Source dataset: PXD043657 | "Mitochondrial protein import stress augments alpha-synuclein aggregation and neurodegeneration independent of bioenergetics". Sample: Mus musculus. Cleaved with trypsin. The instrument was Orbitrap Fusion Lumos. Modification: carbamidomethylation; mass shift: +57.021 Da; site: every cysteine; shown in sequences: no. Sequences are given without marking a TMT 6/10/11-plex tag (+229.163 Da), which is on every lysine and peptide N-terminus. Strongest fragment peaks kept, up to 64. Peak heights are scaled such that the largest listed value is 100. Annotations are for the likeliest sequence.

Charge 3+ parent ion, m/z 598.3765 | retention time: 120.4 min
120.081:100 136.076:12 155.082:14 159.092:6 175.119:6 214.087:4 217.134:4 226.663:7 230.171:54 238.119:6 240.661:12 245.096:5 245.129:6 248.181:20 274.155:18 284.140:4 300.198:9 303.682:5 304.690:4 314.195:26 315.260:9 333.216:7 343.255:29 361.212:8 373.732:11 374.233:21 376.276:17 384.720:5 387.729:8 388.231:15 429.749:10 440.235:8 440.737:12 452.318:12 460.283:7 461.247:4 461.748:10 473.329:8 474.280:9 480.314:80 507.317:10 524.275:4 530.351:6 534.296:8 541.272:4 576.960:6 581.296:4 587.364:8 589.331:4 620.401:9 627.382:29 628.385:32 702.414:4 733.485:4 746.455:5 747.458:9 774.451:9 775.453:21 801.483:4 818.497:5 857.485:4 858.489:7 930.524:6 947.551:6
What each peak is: 376.276 (y1), 507.317 (y2), 620.401 (y3), 733.485 (y4), 303.682 (b3++), 947.551 (b6), 474.280 (b6++), 587.364 (b8++), 589.331 (b3-NH3), 702.414 (b4-NH3), 801.483 (b5-NH3), 930.524 (b6-NH3), 136.076 (immonium Y), 230.171 (whole tag)
Leading candidate: YGRIVEILLMK
Reliability: very likely
Modifications: only the fixed ones; Precursor error: +1.5 ppm; Explained intensity: 19%; Bonds covered: 6 of 10; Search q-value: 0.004